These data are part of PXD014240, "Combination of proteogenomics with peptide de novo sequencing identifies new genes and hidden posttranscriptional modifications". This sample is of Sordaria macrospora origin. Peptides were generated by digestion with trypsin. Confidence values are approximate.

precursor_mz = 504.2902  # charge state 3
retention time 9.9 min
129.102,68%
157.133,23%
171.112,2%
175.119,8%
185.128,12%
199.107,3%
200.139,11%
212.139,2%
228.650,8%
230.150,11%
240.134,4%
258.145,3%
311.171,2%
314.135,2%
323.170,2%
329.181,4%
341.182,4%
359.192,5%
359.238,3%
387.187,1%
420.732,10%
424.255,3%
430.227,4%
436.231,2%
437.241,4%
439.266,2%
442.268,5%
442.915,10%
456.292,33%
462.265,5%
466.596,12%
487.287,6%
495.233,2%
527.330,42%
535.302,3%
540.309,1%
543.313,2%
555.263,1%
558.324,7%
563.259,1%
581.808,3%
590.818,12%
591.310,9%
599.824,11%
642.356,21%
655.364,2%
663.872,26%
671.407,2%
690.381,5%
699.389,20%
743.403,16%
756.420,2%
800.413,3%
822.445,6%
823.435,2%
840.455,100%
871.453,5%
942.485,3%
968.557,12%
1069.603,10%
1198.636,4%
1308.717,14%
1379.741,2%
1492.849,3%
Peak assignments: 840.455 = y8 | 527.330 = y5 | 456.292 = y4 | 663.872 = y12++ | 157.133 = a2 | 642.356 = y6 | 699.389 = y13++ | 743.403 = y7 | 1308.717 = y12-H2O | 590.818 = y11-H2O++ | 968.557 = y9 | 185.128 = b2 | 466.596 = y13+++ | 599.824 = y11++ | 200.139 = AK internal | 230.150 = TK internal | 442.915 = y12+++ | 420.732 = y8++ | 1069.603 = y10 | 591.310 = y11-NH3++ | 175.119 = y1 | 228.650 = y4++ | 487.287 = KETK internal | 822.445 = y8-H2O | 442.268 = b4 | 359.192 = KET internal | 690.381 = y13-H2O++ | 1198.636 = y11 | 341.182 = KET-H2O internal | 329.181 = AKE internal | 240.134 = APA internal | 430.227 = AKET internal | 359.238 = y3 | 535.302 = y10++ | 258.145 = KE internal | 199.107 = PT internal | 424.255 = b4-H2O | 311.171 = AKE-H2O internal | 171.112 = PT-CO internal | 671.407 = b6 | 439.266 = y4-NH3 | 655.364 = y12-NH3++ | 212.139 = TK-H2O internal | 314.135 = PTD internal | 823.435 = y8-NH3 | 543.313 = b5
Leading candidate: IAKETKPTDAPALR
Confidence: firm, 99%
PTMs: none; Chemical formula: C66H115N19O21; Monoisotopic mass: 1509.8515 Da; Precursor error: -1.8 ppm; Explained intensity: 81%; Cleavages seen: 12 of 13; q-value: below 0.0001; Protein's organism: Sordaria macrospora; Stretches of unproven order: A12-L13